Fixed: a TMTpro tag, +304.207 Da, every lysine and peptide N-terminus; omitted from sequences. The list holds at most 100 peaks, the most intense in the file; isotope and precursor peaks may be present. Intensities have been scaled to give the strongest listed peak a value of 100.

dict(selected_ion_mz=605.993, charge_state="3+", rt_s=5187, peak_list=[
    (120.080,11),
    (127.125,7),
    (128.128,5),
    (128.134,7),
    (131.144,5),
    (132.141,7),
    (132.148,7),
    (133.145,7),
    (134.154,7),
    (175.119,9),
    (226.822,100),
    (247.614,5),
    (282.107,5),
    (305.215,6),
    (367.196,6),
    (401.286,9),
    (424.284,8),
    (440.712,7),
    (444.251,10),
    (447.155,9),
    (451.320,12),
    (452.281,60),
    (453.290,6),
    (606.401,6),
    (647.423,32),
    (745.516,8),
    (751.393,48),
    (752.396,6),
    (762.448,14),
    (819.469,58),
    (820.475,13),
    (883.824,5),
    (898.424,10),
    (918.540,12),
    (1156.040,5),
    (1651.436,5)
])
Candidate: FPSDM[+15.9949]VGDFVLLR (prob. 99%)
Chemical formula: C77[13C]7H131N17[15N]2O23S | Explained intensity: 67% | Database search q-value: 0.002 | Protein match: Glutamate--tRNA ligase (gltX, Q6MKR6) | Taxon: Bdellovibrio bacteriovorus | Residues the ladder does not order: P2-D4, F9-V10
Fragment annotation:
- 120.080: immonium F
- 127.125: tag reporter
- 128.128: tag reporter
- 128.134: tag reporter
- 131.144: tag reporter
- 132.141: tag reporter
- 132.148: tag reporter
- 133.145: tag reporter
- 134.154: tag reporter
- 175.119: y1
- 305.215: intact tag
- 401.286: y3
- 424.284: a1
- 447.155: int PSDM[+15.9949]
- 452.281: b1
- 647.423: y5
- 751.393: b4
- 752.396: b4 iso1
- 762.448: y6
- 819.469: y7
- 820.475: y7 iso1
- 898.424: b5
- 918.540: y8

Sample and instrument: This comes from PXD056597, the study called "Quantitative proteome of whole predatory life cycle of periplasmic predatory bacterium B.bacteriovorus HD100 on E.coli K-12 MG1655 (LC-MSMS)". The sample was prepared from Bdellovibrio bacteriovorus HD100. Conditions of this sample: strain: HD100 and K-12 MG1655; material: cell pellet; genotype: wild type; medium: Ca/HEPES buffer. The protein sample was treated with trypsin for digestion. Spectrometer: Orbitrap Fusion Lumos.